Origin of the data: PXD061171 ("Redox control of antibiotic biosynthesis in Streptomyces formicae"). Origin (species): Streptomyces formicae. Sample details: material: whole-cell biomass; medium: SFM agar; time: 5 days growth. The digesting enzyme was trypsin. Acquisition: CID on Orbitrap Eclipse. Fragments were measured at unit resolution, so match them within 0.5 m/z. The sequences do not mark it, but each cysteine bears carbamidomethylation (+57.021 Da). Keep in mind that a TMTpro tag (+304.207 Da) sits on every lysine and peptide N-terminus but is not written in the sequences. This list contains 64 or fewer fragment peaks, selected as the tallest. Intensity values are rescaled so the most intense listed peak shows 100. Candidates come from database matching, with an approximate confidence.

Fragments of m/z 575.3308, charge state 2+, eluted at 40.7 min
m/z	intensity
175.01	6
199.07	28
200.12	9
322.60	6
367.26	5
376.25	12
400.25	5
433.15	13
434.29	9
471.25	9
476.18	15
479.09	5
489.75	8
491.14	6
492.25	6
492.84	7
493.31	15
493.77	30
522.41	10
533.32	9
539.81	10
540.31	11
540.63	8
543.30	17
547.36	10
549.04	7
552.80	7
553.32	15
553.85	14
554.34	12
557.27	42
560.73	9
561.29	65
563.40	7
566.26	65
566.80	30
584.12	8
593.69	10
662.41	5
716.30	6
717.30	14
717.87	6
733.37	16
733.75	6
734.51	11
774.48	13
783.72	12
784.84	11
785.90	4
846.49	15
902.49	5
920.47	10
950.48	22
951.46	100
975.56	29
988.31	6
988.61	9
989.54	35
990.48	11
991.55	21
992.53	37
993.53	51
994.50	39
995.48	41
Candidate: AGTQALER (prob. 0.99)
PTMs: only the fixed ones
Molecular formula: C42[13C]7H85N13[15N]2O16
Calculated monoisotopic mass: 1148.6474 Da
Matched intensity: 19%
Backbone bonds with an ion: 6 of 7
Measured neutral mass: 1148.647 Da
Residues whose order the peaks leave open: T3-Q4
Matched peaks: parent-H2O++ at 566.26 | b7+ at 975.56 | b5+ at 733.37 | b6+ at 846.49 | y6+ at 717.30 | y7+ at 774.48 | b2+ at 433.15 | b1+ at 376.25 | y4-NH3+ at 471.25 | y1+ at 175.01 | b5-NH3+ at 716.30 | y3-NH3+ at 400.25 | b4+ at 662.41